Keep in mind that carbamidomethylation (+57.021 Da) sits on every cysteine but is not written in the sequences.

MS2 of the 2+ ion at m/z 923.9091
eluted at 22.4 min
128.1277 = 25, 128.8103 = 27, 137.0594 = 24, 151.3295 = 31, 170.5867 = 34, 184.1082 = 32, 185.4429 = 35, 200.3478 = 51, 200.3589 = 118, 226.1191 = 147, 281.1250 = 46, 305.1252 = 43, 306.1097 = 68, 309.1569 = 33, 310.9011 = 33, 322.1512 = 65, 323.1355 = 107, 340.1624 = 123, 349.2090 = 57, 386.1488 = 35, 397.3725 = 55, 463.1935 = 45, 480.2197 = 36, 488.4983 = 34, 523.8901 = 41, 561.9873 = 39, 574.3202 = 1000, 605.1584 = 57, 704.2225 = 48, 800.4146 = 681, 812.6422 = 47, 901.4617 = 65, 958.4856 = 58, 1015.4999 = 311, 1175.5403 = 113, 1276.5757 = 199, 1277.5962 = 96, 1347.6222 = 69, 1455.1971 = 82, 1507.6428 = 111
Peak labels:
y5+ 574.3202
y7+ 800.4146
y10+ 1015.4999
y12+ 1276.5757
int. PQ 226.1191
b3+ 340.1624
y11+ 1175.5403
y14+ 1507.6428
b3-NH3+ 323.1355
y13+ 1347.6222
b3-H2O+ 322.1512
y8+ 901.4617
y9+ 958.4856
y3+ 349.2090
int. PQC 386.1488
a2+ 184.1082
Assignment: NPQCATCGGTPEPQTTK - confident, 99%
Mods: only the fixed ones
Mass error: +2.8 ppm
Share of listed intensity explained: 73%
Protein match: Methionine--tRNA ligase (metG, A0A0B7GWC0)
Measured neutral mass: 1845.804 Da
Order taken from the database: N1-Q3, P11-E12, P13-Q14, T15-K17

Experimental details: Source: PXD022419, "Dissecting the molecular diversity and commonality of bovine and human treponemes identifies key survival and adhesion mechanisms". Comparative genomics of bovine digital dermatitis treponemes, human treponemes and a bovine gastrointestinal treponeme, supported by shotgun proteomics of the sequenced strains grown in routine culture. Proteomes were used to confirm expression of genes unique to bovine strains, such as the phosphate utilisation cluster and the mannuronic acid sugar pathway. Recorded for this sample: organism: Treponema phagedenis; material: cell pellet. The peptides come from proteins digested with trypsin. Analysis was carried out on Q Exactive.